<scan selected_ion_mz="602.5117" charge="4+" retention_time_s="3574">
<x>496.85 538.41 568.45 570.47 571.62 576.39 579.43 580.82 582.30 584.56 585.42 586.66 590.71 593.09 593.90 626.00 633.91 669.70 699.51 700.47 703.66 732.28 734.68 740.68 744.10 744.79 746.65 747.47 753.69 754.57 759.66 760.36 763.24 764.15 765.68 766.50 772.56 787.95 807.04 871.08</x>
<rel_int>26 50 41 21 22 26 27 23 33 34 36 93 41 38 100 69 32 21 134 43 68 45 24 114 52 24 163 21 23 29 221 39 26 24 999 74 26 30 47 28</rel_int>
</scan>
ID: IGETHEGASQMDWM(+15.99)EQEKER (confidence 0.65); or IGETHEGASQM(+15.99)DWMEQEKER (confidence 0.30)
Positional isomers that this scan does not fully resolve.
From protein: Elongation factor G (fusA, Q18CF4); Organism: Clostridioides difficile; Observed mass: 2406.018 Da
Matched peaks under the best match: 699.51: y10++; 740.68: y18-H2O+++ or y18-NH3+++; 746.65: y18+++; 759.66: y19-H2O+++ or y19-NH3+++; 765.68: y19+++

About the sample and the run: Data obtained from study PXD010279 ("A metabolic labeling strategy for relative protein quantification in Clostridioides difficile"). In terms of species, the sample is from Clostridioides difficile 630. Cytosolic protein from sonicated cells, 14N sample mixed 1:1 with 15N heavy standard, SDS-PAGE with 10 gel slices, in-gel trypsin digestion, iRT peptides; nanoLC C18 80 min gradient, LTQ Orbitrap Velos Pro, top-20 DDA. Digested with trypsin. Spectra were recorded on LTQ Orbitrap Velos using CID fragmentation. The fragment scans are low resolution (about ±0.5 m/z).